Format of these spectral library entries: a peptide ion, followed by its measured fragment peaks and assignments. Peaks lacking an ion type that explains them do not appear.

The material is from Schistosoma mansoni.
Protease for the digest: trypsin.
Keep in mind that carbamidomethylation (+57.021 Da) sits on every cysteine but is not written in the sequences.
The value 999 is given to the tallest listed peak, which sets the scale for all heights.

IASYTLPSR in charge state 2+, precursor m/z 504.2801
70.065 / 49 [imm(P)]
86.097 / 999 [imm(L/I)]
136.076 / 39 [imm(Y)]
157.134 / 141 [a2]
175.119 / 85 [y1]
185.128 / 105 [b2]
187.144 / 10 [int(TL-28)]
215.139 / 12 [int(TL)]
223.108 / 46 [int(SY-28)]
251.102 / 13 [int(SY)]
254.150 / 16 [b3-18]
272.160 / 23 [b3]
342.177 / 62 [y3-17]
352.150 / 19 [int(SYT)]
359.204 / 101 [y3]
472.288 / 60 [y4]
573.336 / 164 [y5]
736.400 / 92 [y6]
805.418 / 12 [y7-18]
823.430 / 336 [y7]
876.463 / 17 [y8-18]
Certainty: almost certain, 99%

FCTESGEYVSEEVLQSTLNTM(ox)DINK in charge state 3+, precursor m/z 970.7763
216.098 / 204 [int(QS)]
217.082 / 371 [int(ES)]
242.150 / 327 [int(LQ)]
244.129 / 85 [y2-17]
259.092 / 253 [int(EE)]
261.156 / 598 [y2]
280.112 / 77 [a2]
308.106 / 513 [b2]
346.125 / 597 [int(SEE)]
364.118 / 82 [int(TM(ox)D)]
374.240 / 220 [y3]
391.128 / 113 [int(CTE)]
445.193 / 547 [int(VSEE)]
478.161 / 139 [int(CTES)]
489.269 / 157 [y4]
538.198 / 79 [b4]
572.303 / 132 [y5-64]
636.300 / 255 [y5]
737.347 / 474 [y6]
787.394 / 587 [y7-64]
811.295 / 328 [b7]
834.371 / 212 [y7-17]
851.394 / 993 [y7]
956.343 / 348 [b8-18]
964.476 / 584 [y8]
974.354 / 392 [b8]
1001.526 / 390 [y9-64]
1055.413 / 162 [b9-18]
1065.519 / 527 [y9]
1073.424 / 257 [b9]
1088.552 / 746 [y10-64]
1152.559 / 999 [y10]
1216.612 / 169 [y11-64]
1263.594 / 611 [y11-17]
1271.498 / 120 [b11-18]
1280.612 / 221 [y11]
1329.697 / 228 [y12-64]
1393.700 / 186 [y12]
1418.541 / 317 [b12]
Certainty: almost certain, 99%

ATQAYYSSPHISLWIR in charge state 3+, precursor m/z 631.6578
136.076 / 970 [imm(Y)]
145.097 / 111 [a2]
155.081 / 264 [b2-18]
175.119 / 509 [y1]
288.202 / 116 [y2]
674.399 / 628 [y5]
752.393 / 379 [y12-18^2+]
787.484 / 535 [y6]
924.539 / 527 [y7]
1021.593 / 999 [y8]
1108.625 / 193 [y9]
1195.656 / 417 [y10]
1358.729 / 190 [y11]
Certainty: almost certain, 99%